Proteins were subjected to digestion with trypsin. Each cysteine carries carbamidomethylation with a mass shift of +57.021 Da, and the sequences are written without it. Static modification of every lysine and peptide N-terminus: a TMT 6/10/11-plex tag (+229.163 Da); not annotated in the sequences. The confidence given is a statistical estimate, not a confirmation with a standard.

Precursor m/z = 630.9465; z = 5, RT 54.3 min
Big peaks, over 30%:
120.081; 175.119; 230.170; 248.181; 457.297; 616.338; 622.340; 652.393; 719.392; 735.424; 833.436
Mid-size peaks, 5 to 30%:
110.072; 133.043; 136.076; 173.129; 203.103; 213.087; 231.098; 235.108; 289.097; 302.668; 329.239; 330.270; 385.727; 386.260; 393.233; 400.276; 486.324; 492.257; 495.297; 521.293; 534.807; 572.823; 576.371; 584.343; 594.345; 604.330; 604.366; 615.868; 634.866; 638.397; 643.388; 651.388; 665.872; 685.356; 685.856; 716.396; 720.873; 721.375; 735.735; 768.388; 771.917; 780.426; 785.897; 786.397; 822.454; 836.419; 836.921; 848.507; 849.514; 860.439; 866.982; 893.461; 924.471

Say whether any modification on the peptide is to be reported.
No, nothing to report.

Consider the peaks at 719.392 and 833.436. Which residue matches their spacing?
The observed gap, 114.044, agrees with the residue mass of asparagine (N), 114.043.

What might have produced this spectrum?
VAGFDNIKQCQTVSFIVHRPGRY
Est. probability: 99%
Lower-ranked matches: n/a

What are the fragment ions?
y4+ 492.26, y9++ 572.82, y10++ 616.34, y11++ 665.87, y12++ 716.40, y13++ 780.43, y14++ 860.44, y15++ 924.47, y16+++ 735.74, b1+ 329.24, b2+ 400.28, b3+ 457.30, b4+ 604.37, b5+ 719.39, b6+ 833.44, b8++ 652.39, y6-NH3+ 768.39, y13-NH3++ 771.92, b8-H2O++ 643.39, a4+ 576.37, internal SF 235.11, internal QC 289.10, internal VHR 393.23, internal KQ 486.32, immonium H 110.07, immonium F 120.08, immonium C(cam) 133.04, immonium Y 136.08, tag ion 230.17